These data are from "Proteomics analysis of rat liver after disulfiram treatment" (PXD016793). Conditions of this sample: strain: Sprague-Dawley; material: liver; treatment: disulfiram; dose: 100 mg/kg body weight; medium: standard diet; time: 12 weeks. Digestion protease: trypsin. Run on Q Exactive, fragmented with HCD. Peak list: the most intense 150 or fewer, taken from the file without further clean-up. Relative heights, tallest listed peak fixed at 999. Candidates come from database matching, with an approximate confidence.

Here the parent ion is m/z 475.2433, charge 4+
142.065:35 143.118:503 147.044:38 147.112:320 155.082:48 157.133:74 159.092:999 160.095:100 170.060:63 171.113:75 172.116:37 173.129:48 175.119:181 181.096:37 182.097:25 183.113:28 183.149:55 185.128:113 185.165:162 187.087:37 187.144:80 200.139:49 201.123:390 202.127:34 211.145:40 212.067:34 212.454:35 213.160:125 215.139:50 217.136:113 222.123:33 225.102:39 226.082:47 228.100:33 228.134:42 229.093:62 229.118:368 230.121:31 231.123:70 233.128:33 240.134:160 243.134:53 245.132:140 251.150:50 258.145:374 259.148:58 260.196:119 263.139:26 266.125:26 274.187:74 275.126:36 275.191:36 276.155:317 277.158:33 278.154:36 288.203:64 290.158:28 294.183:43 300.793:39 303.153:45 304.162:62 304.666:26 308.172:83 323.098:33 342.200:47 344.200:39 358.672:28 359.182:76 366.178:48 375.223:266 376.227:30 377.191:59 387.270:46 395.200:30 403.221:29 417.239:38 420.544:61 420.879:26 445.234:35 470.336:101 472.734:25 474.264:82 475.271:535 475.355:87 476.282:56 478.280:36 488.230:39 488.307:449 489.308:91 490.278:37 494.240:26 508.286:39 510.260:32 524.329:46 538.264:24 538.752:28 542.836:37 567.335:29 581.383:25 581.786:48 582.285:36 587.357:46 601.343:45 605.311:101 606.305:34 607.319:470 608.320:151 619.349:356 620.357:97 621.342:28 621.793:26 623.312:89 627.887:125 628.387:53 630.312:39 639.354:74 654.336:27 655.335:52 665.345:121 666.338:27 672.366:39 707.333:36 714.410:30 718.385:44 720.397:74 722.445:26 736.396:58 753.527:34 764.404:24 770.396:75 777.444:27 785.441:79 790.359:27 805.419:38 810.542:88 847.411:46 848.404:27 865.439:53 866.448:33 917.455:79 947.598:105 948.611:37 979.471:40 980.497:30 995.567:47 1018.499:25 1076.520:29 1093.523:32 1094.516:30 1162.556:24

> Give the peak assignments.
159.092 is imm W | 488.307 is y4 | 258.145 is b2 | 619.349 is y5 | 147.112 is y1 | 276.155 is y2 | 375.223 is y3 | 240.134 is b2-H2O | 160.095 is imm W isotope | 620.357 is y5 isotope | 489.308 is y4 isotope | 623.312 is b5 | 377.191 is b3-H2O | 259.148 is b2 isotope | 736.396 is b6 | 865.439 is b7 | 366.178 is int. HLD | 581.786 is y9^2+ | 342.200 is int. LDL | 601.343 is y5-H2O | 303.153 is b5-H2O^2+ | 718.385 is b6-H2O | 979.471 is b8 | 344.200 is int. MLV | 508.286 is b4 | 805.419 is y6 | 490.278 is b4-H2O | 582.285 is y9^2+ isotope | 277.158 is y2 isotope | 866.448 is b7 isotope | 1093.523 is b9 | 376.227 is y3 isotope | 395.200 is b3 | 403.221 is y6^2+ | 538.752 is b9-NH3^2+ | 538.264 is b9-H2O^2+ | 1162.556 is y9

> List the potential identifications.
EKHLDLENNWMLVEK - very high, 99%
Probably mixed in: GIGIHHGGLLPILK [z=3] - 171.113 is b2 | 228.134 is b3 | 260.196 is y2 | 470.336 is y4 | 478.280 is b5 | 810.542 is y8 | 947.598 is y9